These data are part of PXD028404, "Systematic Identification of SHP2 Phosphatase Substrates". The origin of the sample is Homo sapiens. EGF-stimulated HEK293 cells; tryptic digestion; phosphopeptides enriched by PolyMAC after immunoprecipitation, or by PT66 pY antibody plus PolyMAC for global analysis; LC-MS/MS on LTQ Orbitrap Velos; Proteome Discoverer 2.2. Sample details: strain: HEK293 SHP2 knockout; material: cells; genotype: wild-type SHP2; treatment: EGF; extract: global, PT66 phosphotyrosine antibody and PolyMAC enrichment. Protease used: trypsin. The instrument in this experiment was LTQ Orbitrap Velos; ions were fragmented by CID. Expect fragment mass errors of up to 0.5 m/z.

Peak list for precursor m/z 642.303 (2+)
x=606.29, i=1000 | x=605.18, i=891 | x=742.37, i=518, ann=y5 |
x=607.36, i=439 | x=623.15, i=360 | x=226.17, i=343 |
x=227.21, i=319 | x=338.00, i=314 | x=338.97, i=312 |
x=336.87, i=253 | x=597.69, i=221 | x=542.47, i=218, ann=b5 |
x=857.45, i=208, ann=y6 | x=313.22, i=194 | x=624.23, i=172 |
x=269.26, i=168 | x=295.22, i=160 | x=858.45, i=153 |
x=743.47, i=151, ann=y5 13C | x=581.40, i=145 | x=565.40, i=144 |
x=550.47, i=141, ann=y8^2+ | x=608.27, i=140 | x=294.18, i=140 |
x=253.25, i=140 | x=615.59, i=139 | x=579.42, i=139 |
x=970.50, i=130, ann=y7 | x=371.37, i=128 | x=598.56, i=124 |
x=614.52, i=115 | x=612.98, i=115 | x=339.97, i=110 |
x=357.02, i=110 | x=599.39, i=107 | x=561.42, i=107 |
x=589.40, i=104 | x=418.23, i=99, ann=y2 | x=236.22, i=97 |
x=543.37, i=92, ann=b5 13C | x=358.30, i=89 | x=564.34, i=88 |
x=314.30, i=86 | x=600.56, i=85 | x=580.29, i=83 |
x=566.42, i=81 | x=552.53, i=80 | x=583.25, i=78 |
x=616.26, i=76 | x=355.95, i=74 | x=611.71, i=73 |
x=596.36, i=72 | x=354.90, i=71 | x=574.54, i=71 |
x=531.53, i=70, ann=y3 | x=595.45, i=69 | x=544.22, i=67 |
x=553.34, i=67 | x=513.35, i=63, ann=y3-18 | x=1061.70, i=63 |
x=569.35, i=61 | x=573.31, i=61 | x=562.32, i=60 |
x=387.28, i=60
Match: ALELDPNLY(ph)R 0.90
Modifications: phosphorylation on Y9 | Bond coverage: 6 of 9 | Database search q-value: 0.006 | Residues the ladder does not order: A1-L2, P6-N7, Y9-R10